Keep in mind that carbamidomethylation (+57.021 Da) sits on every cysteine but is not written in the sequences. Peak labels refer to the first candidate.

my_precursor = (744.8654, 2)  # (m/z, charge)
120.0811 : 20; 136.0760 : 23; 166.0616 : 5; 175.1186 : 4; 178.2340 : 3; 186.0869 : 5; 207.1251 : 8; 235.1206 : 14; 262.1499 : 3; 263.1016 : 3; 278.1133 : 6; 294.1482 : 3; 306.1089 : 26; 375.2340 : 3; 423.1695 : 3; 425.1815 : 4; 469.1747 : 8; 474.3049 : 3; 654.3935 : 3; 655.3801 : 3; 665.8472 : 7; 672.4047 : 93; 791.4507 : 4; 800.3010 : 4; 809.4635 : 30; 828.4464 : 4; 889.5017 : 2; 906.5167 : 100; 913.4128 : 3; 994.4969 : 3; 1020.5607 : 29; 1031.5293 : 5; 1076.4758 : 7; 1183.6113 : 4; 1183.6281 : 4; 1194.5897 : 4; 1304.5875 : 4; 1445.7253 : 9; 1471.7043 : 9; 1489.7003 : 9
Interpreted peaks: [(120.0811, "imm. F"), (136.0760, "imm. Y"), (175.1186, "y1"), (207.1251, "internal PH-CO"), (235.1206, "internal PH"), (262.1499, "y2"), (278.1133, "a2"), (306.1089, "b2"), (375.2340, "y3"), (425.1815, "internal FYN"), (469.1747, "b3"), (474.3049, "y4"), (654.3935, "y6-H2O"), (655.3801, "y6-NH3"), (665.8472, "y11++"), (672.4047, "y6"), (791.4507, "y7-H2O"), (800.3010, "b6-NH3"), (809.4635, "y7"), (889.5017, "y8-NH3"), (906.5167, "y8"), (1020.5607, "y9"), (1183.6281, "y10")]
Suggested sequence: (carb)-DFYNPHPTVLSR
P(correct): 90%
Competing matches: n/a
Modified residues: carbamylation on the N-terminus
Formula: C67H97N19O20
Calculated mass: 1487.7157 Da
Mass error: +0.3 ppm
Intensity explained: 83%
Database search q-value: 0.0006
Stretches of unproven order: P7-T8

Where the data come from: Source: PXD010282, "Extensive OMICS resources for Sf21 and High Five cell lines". Organisms in this study: Spodoptera frugiperda and Trichoplusia ni. Conditions of this sample: strain: High Five; material: cells; extract: tryptic peptides, high pH reversed-phase prefractionated; method: MaxQuant Andromeda peak list, HCD FTMS. Protein digestion was performed with trypsin. Processing: isotope clusters collapsed and converted to charge 1; other peaks left as measured.